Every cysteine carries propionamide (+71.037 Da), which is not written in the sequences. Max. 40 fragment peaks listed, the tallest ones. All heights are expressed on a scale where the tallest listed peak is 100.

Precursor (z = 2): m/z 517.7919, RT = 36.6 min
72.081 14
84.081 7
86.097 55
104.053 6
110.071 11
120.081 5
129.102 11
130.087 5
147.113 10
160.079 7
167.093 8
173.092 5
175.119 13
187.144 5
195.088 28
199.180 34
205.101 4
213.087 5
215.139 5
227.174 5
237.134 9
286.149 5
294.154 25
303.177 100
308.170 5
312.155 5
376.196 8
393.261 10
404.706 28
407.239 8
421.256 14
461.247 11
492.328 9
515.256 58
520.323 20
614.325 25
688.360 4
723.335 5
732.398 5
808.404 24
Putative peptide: LIGHVPDQR
Match confidence: 0.99
Theoretical neutral mass: 1033.5669 Da
Error: +2.3 ppm
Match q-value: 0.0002
Species: Bos taurus
Precursor neutral mass: 1033.569 Da
Specificity: one end was not made by the enzyme
Residues the ladder does not order: P6-D7
Assignments: 72.081 -> V immonium, 86.097 -> L/I immonium, 110.071 -> H immonium, 167.093 -> int(GH-CO), 175.119 -> y1, 195.088 -> int(GH), 199.180 -> a2, 213.087 -> int(PD), 227.174 -> b2, 237.134 -> int(HV), 286.149 -> y2-NH3, 294.154 -> int(GHV), 303.177 -> y2, 308.170 -> int(IGH), 312.155 -> int(VPD), 376.196 -> y6^2, 393.261 -> a4, 404.706 -> y7^2, 407.239 -> int(IGHV), 421.256 -> b4, 461.247 -> y8^2, 492.328 -> a5, 515.256 -> y4, 520.323 -> b5, 614.325 -> y5, 732.398 -> b7, 808.404 -> y7

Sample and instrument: Species: Bos taurus. Sample conditions: strain: German Holstein; material: kidney cortex and medulla; medium: total mixed ration, 15% crude protein. Digested with trypsin. Acquisition instrument: Q Exactive HF.